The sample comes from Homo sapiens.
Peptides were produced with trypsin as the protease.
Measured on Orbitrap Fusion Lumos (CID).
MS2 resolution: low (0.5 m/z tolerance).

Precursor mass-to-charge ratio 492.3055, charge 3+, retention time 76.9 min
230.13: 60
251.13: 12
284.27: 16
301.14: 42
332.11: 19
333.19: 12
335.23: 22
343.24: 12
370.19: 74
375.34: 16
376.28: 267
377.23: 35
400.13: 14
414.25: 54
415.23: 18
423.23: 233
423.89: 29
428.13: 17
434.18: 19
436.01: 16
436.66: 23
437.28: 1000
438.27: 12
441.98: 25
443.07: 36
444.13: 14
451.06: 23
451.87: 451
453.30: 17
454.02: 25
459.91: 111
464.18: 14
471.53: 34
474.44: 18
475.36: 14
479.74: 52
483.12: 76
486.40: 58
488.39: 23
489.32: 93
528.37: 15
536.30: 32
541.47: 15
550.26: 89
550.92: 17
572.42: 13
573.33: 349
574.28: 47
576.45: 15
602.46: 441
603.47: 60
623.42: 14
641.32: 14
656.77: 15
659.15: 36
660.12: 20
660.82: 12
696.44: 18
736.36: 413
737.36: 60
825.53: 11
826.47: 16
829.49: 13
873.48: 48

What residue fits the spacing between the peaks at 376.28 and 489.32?
Between the peaks lies a gap of 113.04, matching leucine or isoleucine (L/I), for which the residue mass is 113.08.

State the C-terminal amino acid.
The residue is lysine (K).

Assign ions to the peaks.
{"y1 +K(+229.16)": 376.28, "y2 +L": 489.32, "y3 +L": 602.46, "y4^2+ +H": 370.19, "y5^2+ +Y": 451.87, "b3 +(+229.16)-ITE": 573.33, "b4 +Y": 736.36, "b5 +H": 873.48, "b5^2+": 437.28, "b7^2+ +LL": 550.26, "y1 isotope": 377.23, "b3 isotope": 574.28, "y3 isotope": 603.47, "b4 isotope": 737.36}

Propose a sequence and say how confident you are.
(+229.16)-ITEYHLLK(+229.16)
P(correct): 0.99

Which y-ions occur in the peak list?
y1, y2, y3, y4 and y5.

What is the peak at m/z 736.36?
The peak at m/z 736.36 comes from b4, that is, the first 4 residues (ITEY), charge 1+.